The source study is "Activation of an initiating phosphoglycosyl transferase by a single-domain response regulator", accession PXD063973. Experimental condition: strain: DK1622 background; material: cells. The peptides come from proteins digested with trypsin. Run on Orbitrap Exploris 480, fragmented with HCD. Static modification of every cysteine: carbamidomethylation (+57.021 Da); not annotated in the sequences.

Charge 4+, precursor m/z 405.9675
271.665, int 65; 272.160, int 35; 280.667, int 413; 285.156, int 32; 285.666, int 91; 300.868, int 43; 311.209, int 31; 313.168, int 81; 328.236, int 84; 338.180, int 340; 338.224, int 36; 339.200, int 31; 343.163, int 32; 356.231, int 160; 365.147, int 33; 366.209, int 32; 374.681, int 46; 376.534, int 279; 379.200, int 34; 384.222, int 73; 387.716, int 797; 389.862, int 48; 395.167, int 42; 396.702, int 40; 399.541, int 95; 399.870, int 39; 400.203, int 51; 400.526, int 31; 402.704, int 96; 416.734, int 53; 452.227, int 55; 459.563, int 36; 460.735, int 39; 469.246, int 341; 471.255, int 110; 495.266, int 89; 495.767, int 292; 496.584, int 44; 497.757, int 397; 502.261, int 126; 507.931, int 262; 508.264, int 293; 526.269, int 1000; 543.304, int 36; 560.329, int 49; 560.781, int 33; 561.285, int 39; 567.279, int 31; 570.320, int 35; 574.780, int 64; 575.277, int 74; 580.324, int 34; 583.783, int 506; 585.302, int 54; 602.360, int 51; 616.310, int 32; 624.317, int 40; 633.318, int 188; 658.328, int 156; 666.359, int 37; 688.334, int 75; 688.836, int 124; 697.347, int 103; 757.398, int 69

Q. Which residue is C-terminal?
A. R = arginine.

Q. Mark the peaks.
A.
560.329	y4
280.667	y4++
338.180	y5++ +D
387.716	y6++ +V
469.246	y7++ +Y
313.168	y7+++
497.757	y8++ +G
526.269	y9++ +G
583.783	y10++ +N[Deamidated]
633.318	y11++ +V
697.347	y12++ +Q
507.931	y13+++ +K
356.231	b3 +VKQ
570.320	b5 +VN[Deamidated]
285.666	b5++
543.304	y4-NH3
271.665	y4-H2O++
658.328	y5-NH3
757.398	y6-NH3
379.200	y6-NH3++
460.735	y7-NH3++
574.780	y10-H2O++
624.317	y11-H2O++
688.334	y12-H2O++
688.836	y12-NH3++
338.224	b3-H2O
339.200	b3-NH3
666.359	b7-H2O
328.236	a3
343.163	internal-QVN[Deamidated]
471.255	internal-KQVN[Deamidated]
508.264	y13+++ iso1
575.277	y10-H2O++ iso1

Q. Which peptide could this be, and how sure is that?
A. VKQVN[Deamidated]GGYVDQTRR - 99%

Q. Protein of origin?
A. TldD protein (tldD, Q1D9D5), residues 166 to 179.

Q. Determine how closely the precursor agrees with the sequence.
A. The error is +1.8 ppm, given a calculated m/z of 405.9668.

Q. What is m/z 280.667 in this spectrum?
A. The ion y4++ gives the peak at m/z 280.667; it corresponds to the last 4 residues (QTRR), charge 2+.